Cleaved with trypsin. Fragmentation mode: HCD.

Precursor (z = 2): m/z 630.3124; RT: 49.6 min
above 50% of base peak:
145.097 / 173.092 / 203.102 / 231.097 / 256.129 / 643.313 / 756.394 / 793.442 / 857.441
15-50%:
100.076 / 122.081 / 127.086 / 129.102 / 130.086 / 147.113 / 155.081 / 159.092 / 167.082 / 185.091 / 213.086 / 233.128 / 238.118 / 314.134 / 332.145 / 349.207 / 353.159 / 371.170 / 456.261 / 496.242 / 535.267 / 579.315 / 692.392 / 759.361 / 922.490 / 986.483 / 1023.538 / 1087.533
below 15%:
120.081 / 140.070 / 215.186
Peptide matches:
1. ATTETLFM(+15.99)TTK, probability 99%
Mods: oxidation on M8 | Theoretical neutral mass: 1258.6115 Da | Share of listed intensity explained: 78% | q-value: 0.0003 | Order not fixed by the main ion series: A1-T2
Labelled peaks:
| m/z | ion |
|---|---|
| 120.081 | imm(F) |
| 129.102 | y1-H2O |
| 130.086 | y1-NH3 |
| 145.097 | a2 |
| 147.113 | y1 |
| 155.081 | b2-H2O |
| 173.092 | b2 |
| 185.091 | internal TT-H2O |
| 203.102 | internal TT |
| 213.086 | internal TE-H2O |
| 231.097 | internal TE |
| 256.129 | b3-H2O |
| 314.134 | internal TTE-H2O |
| 332.145 | internal TTE |
| 349.207 | y3 |
| 496.242 | y4 |
| 535.267 | y9-H2O²⁺ |
| 579.315 | y5-CH4SO |
| 643.313 | y5 |
| 692.392 | y6-CH4SO |
| 756.394 | y6 |
| 793.442 | y7-CH4SO |
| 857.441 | y7 |
| 922.490 | y8-CH4SO |
| 986.483 | y8 |
| 1023.538 | y9-CH4SO |
| 1087.533 | y9 |